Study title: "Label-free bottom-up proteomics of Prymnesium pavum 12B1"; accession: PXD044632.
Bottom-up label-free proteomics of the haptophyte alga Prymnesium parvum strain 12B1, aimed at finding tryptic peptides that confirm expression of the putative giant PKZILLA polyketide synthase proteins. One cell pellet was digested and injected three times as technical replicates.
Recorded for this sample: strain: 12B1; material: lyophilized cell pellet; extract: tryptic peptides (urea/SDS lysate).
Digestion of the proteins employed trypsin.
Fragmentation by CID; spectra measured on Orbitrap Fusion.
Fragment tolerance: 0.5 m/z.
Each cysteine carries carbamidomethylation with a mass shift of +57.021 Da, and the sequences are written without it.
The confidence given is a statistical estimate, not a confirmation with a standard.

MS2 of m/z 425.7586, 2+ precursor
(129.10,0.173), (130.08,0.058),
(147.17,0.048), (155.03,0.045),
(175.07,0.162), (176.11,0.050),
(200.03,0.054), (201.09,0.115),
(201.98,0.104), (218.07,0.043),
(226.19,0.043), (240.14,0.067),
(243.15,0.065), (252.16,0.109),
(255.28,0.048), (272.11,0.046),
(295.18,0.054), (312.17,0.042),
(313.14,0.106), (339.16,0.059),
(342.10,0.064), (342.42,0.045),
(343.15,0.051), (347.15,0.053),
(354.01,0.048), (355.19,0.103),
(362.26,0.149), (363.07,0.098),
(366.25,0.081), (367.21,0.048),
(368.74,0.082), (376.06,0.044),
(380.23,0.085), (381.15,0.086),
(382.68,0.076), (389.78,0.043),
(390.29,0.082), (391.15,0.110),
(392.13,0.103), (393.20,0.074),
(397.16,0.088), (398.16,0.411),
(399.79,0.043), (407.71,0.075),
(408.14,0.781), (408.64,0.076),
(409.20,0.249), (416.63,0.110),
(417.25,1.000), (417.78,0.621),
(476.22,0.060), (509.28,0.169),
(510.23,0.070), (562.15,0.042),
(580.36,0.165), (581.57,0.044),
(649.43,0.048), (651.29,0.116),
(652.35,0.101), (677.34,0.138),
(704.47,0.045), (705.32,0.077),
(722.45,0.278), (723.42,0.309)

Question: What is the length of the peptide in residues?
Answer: Residues: 9.

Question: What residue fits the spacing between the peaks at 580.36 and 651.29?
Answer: A difference of 70.93 is observed; it matches alanine (A), residue mass 71.04.

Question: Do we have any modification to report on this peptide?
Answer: Nope.

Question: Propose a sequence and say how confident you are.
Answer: KAAAPPPAK
ID confidence: confident, 99%

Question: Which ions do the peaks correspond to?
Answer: 147.17 y1, 218.07 y2, 509.28 y5, 580.36 y6, 651.29 y7, 722.45 y8, 342.10 b4, 129.10 y1-18, 201.09 y2-17, 705.32 y8-17, 243.15 a3, 416.63 parent-18^2, 510.23 y5 M+1

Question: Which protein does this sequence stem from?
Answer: Adenylyl cyclase-associated protein (AB1Y20_016972, A0AB34ICX8), residues 299 to 307.

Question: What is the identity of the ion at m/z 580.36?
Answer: Ion y6 is the peak at m/z 580.36: the last 6 residues (APPPAK), charge 1+.